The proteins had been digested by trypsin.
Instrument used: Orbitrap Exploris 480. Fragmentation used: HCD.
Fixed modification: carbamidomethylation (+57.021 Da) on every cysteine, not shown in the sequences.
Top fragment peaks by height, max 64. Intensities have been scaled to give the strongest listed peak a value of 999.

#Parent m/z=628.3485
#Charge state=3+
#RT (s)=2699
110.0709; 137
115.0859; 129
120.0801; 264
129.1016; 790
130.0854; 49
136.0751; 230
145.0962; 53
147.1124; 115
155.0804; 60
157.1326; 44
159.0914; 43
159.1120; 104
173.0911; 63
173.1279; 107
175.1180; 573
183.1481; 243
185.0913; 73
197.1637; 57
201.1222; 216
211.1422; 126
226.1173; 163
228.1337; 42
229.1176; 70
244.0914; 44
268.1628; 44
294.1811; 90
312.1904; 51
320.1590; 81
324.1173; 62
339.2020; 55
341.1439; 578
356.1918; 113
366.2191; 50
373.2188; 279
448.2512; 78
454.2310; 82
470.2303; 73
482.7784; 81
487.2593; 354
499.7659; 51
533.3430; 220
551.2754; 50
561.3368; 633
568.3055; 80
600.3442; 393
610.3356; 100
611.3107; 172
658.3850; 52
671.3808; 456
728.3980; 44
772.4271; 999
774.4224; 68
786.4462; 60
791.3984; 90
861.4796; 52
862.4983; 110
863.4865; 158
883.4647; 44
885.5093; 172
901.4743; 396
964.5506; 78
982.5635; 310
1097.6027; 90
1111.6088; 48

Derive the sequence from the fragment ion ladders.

The precursor ion (m/z 628.3485, charge 3+) has a neutral mass of 1882.024 Da.

The y series is read from the C-terminus and starts from water plus a proton (19.018):
y1 175.1180: +156.1002 = R
y3 373.2188: +198.1008 = a mass that would fit P + T
y4 487.2593: +114.0405 = N
y5 600.3442: +113.0849 = L/I
y6 671.3808: +71.0366 = A
y7 772.4271: +101.0463 = T
y8 885.5093: +113.0822 = L/I
y9 982.5635: +97.0542 = P
From the final y ion to the whole peptide (MH+): 900.47 = residues not identified by this step

b series read N-terminus first; origin at a proton (1.007):
b? 448.2512: +447.2439 = residues not identified by this step
b? 561.3368: +113.0856 = L/I
b? 658.3850: +97.0482 = P
b? 786.4462: +128.0612 = Q
b? 901.4743: +115.0281 = D
b? 1111.6088: +210.1345 = a mass that would fit L/I + P

The steps fix [447.2439]LPQDPLTALN[198.1008]R, where a mass stands for residues that they leave open. Read L as L or I.

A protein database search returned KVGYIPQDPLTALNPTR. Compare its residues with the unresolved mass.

KVGY weighs 447.248, for the gap of 447.2439.
PT weighs 198.100, for the gap of 198.1008.
Whole peptide: calculated 1882.031 Da, measured 1882.024.

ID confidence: 0.99
Ions assigned: imm. Y 136.0751; int. TA-CO 145.0962; int. TA-H2O 155.0804; int. TA 173.0911; y1 175.1180; b2-NH3 211.1422; int. PQ 226.1173; int. LN 228.1337; int. QD 244.0914; b3-NH3 268.1628; int. PLT-H2O 294.1811; int. PLT 312.1904; int. VGY 320.1590; int. IPQ 339.2020; int. PQD 341.1439; y3-NH3 356.1918; y3 373.2188; b4 448.2512; y4-NH3 470.2303; y9-H2O++ 482.7784; y4 487.2593; b9++ 499.7659; a5 533.3430; int. PQDPL 551.2754; b5 561.3368; y5 600.3442; b6 658.3850; y6 671.3808; y7 772.4271; b7 786.4462; b8-H2O 883.4647; y8 885.5093; b8 901.4743; y9-H2O 964.5506; y9 982.5635; b10 1111.6088